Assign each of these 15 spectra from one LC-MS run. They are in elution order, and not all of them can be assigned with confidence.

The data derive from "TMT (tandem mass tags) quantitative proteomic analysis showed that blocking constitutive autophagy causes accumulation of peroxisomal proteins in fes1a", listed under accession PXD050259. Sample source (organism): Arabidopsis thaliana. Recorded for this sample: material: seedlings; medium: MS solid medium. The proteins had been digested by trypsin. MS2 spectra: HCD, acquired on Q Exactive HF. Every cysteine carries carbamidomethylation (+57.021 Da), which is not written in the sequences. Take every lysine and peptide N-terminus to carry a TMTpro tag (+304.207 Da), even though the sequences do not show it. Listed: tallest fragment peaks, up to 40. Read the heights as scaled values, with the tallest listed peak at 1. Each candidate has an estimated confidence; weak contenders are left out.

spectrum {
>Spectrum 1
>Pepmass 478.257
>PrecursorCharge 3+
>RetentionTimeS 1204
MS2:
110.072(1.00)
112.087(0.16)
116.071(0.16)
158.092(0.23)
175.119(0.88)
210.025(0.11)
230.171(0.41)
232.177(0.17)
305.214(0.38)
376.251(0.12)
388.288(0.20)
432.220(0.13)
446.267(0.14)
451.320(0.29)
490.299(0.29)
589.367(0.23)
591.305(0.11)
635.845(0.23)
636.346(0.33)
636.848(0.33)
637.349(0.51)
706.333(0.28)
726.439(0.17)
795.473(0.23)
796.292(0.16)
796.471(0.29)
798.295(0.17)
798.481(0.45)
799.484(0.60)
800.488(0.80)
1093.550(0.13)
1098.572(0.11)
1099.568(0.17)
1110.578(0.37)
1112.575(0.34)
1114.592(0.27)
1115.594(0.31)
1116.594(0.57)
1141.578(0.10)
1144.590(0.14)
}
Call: GNDDHVTTIR at M+1 (confident)
Backbone bonds with an ion: 5 of 9
Fragment annotation:
175.119  y1
490.299  y4
589.367  y5
591.305  b3
706.333  b4
158.092  y1-NH3
110.072  imm H
112.087  imm R-NH3
305.214  intact tag

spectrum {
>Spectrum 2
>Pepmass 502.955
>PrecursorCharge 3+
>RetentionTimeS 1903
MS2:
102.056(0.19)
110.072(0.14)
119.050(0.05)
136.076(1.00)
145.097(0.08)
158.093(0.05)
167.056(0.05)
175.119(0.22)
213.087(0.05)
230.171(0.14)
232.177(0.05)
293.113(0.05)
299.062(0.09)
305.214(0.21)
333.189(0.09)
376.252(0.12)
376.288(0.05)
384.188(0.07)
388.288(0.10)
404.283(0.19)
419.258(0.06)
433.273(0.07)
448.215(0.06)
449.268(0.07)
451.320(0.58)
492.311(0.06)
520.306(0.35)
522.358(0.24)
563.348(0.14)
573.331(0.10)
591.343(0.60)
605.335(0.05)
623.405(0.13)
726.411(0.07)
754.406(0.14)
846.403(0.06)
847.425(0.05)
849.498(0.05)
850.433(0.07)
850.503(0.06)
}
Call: AGSAYETAK at M+1 (confident)
Backbone bonds with an ion: 8 of 8
Fragment annotation:
451.320  y1
522.358  y2
623.405  y3
376.252  b1
433.273  b2
520.306  b3
591.343  b4
754.406  b5
573.331  b4-H2O
492.311  a3
563.348  a4
726.411  a5
293.113  internal-YE
102.056  imm E
136.076  imm Y
305.214  intact tag

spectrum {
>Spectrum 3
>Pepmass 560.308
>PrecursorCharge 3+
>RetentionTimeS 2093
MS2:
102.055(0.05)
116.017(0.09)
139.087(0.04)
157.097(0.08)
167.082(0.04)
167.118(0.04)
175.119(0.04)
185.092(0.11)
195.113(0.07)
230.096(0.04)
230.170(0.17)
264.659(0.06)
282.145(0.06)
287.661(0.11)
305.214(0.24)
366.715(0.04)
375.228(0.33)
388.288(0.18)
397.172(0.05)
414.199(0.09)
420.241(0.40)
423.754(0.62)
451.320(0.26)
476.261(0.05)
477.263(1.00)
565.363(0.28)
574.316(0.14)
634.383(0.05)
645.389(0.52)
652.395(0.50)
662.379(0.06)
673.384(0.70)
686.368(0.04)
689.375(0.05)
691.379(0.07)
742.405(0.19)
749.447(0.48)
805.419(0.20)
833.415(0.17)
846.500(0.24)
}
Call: DGPVCPPSNK (confident)
Backbone bonds with an ion: 9 of 9
Fragment annotation:
451.320  y1
565.363  y2
652.395  y3
749.447  y4
375.228  y4++
846.500  y5
423.754  y5++
420.241  b1
477.263  b2
574.316  b3
673.384  b4
833.415  b5
634.383  y3-H2O
366.715  y4-NH3++
645.389  a4
805.419  a5
157.097  internal-PS-CO
167.082  internal-PS-H2O
167.118  internal-PP-CO
185.092  internal-PS
195.113  internal-PP
282.145  internal-PPS
305.214  intact tag

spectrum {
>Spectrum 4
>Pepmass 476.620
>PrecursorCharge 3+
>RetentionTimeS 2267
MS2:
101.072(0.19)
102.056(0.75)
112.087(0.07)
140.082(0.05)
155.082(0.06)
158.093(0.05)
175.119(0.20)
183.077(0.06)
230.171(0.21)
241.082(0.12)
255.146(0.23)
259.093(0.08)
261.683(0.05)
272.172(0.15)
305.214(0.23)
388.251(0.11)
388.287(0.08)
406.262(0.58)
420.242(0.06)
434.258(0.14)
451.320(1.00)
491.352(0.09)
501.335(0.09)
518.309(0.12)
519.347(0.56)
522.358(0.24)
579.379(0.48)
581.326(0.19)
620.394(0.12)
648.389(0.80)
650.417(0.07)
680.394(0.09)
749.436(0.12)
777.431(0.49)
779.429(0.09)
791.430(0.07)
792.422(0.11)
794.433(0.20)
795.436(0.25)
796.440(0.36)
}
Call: TLEEAGAK at M+1 (confident)
Backbone bonds with an ion: 7 of 7
Fragment annotation:
451.320  y1
522.358  y2
261.683  y2++
579.379  y3
650.417  y4
406.262  b1
519.347  b2
648.389  b3
777.431  b4
501.335  b2-H2O
491.352  a2
620.394  a3
749.436  a4
241.082  internal-EE-H2O
259.093  internal-EE
102.056  imm E
305.214  intact tag

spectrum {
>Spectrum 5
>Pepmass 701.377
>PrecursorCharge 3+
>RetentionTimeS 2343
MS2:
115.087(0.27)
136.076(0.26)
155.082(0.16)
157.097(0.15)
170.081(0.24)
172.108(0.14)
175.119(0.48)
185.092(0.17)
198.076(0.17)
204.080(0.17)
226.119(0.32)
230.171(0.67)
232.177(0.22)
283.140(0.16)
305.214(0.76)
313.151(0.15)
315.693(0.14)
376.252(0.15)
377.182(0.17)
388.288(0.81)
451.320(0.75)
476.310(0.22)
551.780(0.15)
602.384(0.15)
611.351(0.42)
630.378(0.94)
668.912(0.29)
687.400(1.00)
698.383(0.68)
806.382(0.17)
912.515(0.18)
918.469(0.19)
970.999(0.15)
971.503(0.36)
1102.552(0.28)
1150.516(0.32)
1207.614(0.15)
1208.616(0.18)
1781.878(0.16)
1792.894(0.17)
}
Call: KVDTNEAASCLER at M+1 (possible)
Fragment annotation:
175.119  y1
806.382  y7
1150.516  y10
476.310  b3++
305.214  intact tag

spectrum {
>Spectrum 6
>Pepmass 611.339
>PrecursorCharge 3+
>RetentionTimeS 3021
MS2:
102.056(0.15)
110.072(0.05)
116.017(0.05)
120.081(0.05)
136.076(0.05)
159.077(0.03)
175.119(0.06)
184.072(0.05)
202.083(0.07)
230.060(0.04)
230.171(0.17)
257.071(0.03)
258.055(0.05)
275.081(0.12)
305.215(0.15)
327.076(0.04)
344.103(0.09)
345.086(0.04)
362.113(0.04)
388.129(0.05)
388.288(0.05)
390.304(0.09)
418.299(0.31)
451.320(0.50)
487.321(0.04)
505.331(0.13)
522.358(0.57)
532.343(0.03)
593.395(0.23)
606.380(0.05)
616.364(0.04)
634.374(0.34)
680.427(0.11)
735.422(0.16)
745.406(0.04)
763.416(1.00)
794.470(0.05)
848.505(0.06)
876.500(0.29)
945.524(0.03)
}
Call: ISEEICNSAAK at M+2 (confident)
Backbone bonds with an ion: 10 of 10
Fragment annotation:
451.320  y1
522.358  y2
593.395  y3
680.427  y4
794.470  y5
418.299  b1
505.331  b2
634.374  b3
763.416  b4
876.500  b5
487.321  b2-H2O
616.364  b3-H2O
745.406  b4-H2O
390.304  a1
606.380  a3
735.422  a4
848.505  a5
159.077  internal-SA
184.072  internal-NS-H2O
202.083  internal-NS
275.081  internal-CN
344.103  internal-CNS-H2O
362.113  internal-CNS
102.056  imm E
305.215  intact tag

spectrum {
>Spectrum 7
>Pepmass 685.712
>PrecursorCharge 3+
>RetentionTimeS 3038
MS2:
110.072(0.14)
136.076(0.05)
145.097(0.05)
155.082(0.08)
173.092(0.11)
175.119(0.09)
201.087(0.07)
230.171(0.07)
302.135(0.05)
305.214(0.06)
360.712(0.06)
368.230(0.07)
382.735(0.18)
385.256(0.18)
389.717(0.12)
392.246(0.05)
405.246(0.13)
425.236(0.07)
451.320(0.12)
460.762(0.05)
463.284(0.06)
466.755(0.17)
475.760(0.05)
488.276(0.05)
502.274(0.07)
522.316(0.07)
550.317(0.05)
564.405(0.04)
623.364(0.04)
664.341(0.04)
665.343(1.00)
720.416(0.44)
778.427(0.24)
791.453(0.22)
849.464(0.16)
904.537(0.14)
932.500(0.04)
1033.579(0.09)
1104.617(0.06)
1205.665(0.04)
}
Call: SASDIATAELAPTHPIR at M+1 (confident)
Backbone bonds with an ion: 15 of 16
Fragment annotation:
175.119  y1
385.256  y3
522.316  y4
623.364  y5
720.416  y6
360.712  y6++
791.453  y7
904.537  y8
1033.579  y9
1104.617  y10
1205.665  y11
502.274  y14+++
392.246  b1
463.284  b2
550.317  b3
665.343  b4
778.427  b5
849.464  b6
368.230  y3-NH3
932.500  b7-H2O
145.097  internal-AT-CO
155.082  internal-AT-H2O
173.092  internal-AT
201.087  internal-AE
302.135  internal-TAE
110.072  imm H
305.214  intact tag

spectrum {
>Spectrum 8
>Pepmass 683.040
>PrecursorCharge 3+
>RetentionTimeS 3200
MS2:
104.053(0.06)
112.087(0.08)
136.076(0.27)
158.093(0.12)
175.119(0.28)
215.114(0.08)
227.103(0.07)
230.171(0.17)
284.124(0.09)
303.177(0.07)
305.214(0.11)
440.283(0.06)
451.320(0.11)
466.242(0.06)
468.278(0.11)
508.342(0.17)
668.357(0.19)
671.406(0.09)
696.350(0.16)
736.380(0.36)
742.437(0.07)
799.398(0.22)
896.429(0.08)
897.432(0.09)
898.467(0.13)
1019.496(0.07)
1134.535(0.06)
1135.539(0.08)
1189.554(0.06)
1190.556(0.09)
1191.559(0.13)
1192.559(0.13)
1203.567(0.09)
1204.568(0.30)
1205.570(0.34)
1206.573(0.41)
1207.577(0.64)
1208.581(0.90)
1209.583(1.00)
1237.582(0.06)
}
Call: TDTNPEGLTAAYGK at M+1 (probable)
Backbone bonds with an ion: 6 of 13
Fragment annotation:
451.320  y1
508.342  y2
671.406  y3
742.437  y4
736.380  b4
1019.496  b7
136.076  imm Y
305.214  intact tag

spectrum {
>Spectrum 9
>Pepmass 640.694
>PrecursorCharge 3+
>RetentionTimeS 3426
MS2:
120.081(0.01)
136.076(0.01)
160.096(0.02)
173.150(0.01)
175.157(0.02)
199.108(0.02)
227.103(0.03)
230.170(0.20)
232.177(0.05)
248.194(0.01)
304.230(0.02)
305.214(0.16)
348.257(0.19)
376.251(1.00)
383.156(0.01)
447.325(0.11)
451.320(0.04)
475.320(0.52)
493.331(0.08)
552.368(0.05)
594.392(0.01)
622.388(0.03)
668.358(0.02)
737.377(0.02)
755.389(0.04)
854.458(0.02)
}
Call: SFESVPESSITK at M+1 (probable)
Backbone bonds with an ion: 5 of 11
Fragment annotation:
451.320  y1
552.368  y2
668.358  b3
755.389  b4
854.458  b5
737.377  b4-H2O
120.081  imm F
305.214  intact tag

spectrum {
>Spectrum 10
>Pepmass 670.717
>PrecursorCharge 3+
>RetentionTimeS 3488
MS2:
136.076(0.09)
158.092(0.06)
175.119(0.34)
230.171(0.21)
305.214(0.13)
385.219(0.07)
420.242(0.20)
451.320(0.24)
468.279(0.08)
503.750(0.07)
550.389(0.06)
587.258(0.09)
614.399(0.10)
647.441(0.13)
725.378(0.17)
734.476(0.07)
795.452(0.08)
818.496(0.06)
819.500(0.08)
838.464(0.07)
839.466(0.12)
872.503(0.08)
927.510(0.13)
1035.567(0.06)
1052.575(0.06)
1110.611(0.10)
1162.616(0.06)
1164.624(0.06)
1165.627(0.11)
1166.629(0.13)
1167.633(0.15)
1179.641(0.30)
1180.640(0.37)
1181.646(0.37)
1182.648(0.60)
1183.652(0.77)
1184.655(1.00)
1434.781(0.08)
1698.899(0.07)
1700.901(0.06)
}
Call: DWREDGIVSPVK at M+1 (probable)
Backbone bonds with an ion: 6 of 11
Fragment annotation:
451.320  y1
550.389  y2
647.441  y3
734.476  y4
795.452  y11++
420.242  b1
503.750  b5++
305.214  intact tag

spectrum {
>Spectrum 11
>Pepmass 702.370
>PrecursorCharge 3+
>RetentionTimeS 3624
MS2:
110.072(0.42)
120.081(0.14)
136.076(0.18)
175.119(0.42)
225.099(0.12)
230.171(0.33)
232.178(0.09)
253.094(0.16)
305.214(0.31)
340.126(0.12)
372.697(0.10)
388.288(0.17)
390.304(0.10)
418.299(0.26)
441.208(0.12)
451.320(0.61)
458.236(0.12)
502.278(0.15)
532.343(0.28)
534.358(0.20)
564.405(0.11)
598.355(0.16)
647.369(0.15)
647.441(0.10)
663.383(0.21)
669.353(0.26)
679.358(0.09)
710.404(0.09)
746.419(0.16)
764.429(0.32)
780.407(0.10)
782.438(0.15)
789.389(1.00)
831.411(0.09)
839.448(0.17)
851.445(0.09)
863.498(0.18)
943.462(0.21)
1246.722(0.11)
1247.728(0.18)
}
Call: GLGMTVISHDPYAPADR at M+1 (probable)
Backbone bonds with an ion: 7 of 16
Fragment annotation:
175.119  y1
458.236  y4
789.389  y7
532.343  b3
663.383  b4
764.429  b5
863.498  b6
441.208  y4-NH3
746.419  b5-H2O
225.099  internal-SH
253.094  internal-HD
340.126  internal-SHD
110.072  imm H
136.076  imm Y
305.214  intact tag

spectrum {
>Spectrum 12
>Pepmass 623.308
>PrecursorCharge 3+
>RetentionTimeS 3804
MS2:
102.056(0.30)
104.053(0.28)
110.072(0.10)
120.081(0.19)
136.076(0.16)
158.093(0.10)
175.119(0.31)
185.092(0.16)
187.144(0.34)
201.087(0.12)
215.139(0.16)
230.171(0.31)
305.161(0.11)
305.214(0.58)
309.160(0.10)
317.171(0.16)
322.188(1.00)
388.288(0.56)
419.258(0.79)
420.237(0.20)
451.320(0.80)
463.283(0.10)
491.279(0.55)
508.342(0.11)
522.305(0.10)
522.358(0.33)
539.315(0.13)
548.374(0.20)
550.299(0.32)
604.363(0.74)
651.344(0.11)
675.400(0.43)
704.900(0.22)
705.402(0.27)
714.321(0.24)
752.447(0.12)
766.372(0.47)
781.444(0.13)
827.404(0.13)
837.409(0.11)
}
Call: NMTDATTLNYDFR at M+2 (confident)
Backbone bonds with an ion: 9 of 12
Fragment annotation:
175.119  y1
322.188  y2
714.321  y5
827.404  y6
419.258  b1
550.299  b2
651.344  b3
766.372  b4
837.409  b5
158.093  y1-NH3
305.161  y2-NH3
522.305  a2
104.053  imm M
120.081  imm F
136.076  imm Y
305.214  intact tag

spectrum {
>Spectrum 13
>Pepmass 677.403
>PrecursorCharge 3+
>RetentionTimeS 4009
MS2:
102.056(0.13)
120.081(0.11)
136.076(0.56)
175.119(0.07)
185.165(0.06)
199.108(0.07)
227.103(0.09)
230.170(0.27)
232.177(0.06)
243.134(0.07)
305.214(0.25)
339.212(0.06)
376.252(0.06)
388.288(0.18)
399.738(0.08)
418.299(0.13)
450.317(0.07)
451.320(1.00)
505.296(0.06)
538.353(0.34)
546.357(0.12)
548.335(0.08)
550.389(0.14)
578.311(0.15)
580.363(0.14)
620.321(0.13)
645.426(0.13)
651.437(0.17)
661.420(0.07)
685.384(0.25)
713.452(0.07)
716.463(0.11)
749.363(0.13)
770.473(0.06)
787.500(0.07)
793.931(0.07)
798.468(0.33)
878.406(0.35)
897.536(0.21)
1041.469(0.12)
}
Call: IQVAAGGNGIEYVK at M+3 (probable); alternatively IQVAAGGN(deam)GIEYVK at M+2 (unlikely)
Either deamidation, or the instrument picked a heavier isotope.
Backbone bonds with an ion: 8 of 13
Fragment annotation, assuming the first:
451.320  y1
550.389  y2
713.452  y3
418.299  b1
546.357  b2
645.426  b3
716.463  b4
787.500  b5
770.473  b5-NH3
102.056  imm E
136.076  imm Y
305.214  intact tag

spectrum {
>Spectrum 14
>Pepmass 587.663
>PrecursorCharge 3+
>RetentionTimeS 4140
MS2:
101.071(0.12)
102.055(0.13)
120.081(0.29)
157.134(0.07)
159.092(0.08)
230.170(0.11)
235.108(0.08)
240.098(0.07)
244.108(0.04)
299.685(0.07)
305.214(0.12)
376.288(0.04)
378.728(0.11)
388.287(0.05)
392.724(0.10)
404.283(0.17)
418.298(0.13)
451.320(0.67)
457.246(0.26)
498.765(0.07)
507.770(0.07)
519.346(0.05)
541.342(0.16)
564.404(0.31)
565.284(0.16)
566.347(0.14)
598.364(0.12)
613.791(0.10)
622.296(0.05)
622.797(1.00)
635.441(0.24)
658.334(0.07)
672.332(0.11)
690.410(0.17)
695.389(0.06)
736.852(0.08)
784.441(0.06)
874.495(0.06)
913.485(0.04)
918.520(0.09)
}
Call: ITNGLDFEDK at M+1 (confident)
Backbone bonds with an ion: 7 of 9
Fragment annotation:
451.320  y1
566.347  y2
695.389  y3
418.298  b1
519.346  b2
690.410  b4
918.520  b6
102.055  imm E
120.081  imm F
305.214  intact tag

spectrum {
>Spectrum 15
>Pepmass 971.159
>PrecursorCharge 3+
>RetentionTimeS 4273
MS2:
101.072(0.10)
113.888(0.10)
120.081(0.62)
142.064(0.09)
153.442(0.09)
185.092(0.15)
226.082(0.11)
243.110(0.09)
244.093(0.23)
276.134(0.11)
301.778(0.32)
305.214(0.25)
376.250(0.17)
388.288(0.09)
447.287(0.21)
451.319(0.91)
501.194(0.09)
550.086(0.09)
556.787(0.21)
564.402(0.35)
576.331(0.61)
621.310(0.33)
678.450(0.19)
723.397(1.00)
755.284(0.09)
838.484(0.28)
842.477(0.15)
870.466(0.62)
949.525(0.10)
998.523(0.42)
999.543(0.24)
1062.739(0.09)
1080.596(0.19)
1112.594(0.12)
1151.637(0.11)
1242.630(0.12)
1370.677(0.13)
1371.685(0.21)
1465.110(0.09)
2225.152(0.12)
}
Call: AAEFFQNEEVTTSANQCNLK at M+2 (probable); alternatively AAEFFQNEEVTTSAN(deam)QCNLK at M+1 (unlikely)
Either deamidation, or the instrument picked a heavier isotope.
Backbone bonds with an ion: 10 of 19
Fragment annotation, assuming the first:
451.319  y1
564.402  y2
678.450  y3
838.484  y4
376.250  b1
447.287  b2
576.331  b3
723.397  b4
870.466  b5
998.523  b6
842.477  a5
226.082  internal-NE-H2O
243.110  internal-QN
244.093  internal-NE
276.134  internal-FQ
501.194  internal-QNEE
101.072  imm Q
120.081  imm F
305.214  intact tag